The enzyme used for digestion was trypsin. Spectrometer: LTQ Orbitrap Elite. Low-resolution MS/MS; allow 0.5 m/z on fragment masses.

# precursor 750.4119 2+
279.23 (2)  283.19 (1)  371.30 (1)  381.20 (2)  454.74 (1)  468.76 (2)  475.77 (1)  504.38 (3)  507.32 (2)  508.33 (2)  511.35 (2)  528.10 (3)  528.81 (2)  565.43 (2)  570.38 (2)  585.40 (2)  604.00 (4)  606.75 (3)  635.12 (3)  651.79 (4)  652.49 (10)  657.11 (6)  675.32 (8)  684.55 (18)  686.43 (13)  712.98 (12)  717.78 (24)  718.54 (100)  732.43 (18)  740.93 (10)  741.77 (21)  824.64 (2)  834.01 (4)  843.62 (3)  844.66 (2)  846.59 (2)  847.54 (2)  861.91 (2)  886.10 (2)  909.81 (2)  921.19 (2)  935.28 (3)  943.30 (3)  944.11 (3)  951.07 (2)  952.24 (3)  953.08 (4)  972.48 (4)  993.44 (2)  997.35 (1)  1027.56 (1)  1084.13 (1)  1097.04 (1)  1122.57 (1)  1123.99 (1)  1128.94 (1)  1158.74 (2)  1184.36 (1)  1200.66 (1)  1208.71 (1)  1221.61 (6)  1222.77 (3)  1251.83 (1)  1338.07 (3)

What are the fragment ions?
843.62 (y7) | 972.48 (y8 +E) | 528.10 (b4) | 846.59 (b7 +EGK[Label:2H(4)]) | 993.44 (b8 +M[Oxidation]) | 1221.61 (b10 +EV) | 675.32 (b11(2+) +Q) | 686.43 (a6) | 740.93 (prec-H2O(2+)) | 844.66 (y7 M+1) | 1222.77 (b10 M+1)

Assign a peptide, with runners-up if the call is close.
R[Label:13C(6)]HVEEGK[Label:2H(4)]M[Oxidation]EVQK[Label:2H(4)]
Confidence: confident, 99%

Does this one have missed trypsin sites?
Missed sites: 0.

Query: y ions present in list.
y7 and y8.

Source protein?
Isoform 2 of Sorting nexin-18 (SNX18, Q96RF0-2), residues 551 to 562.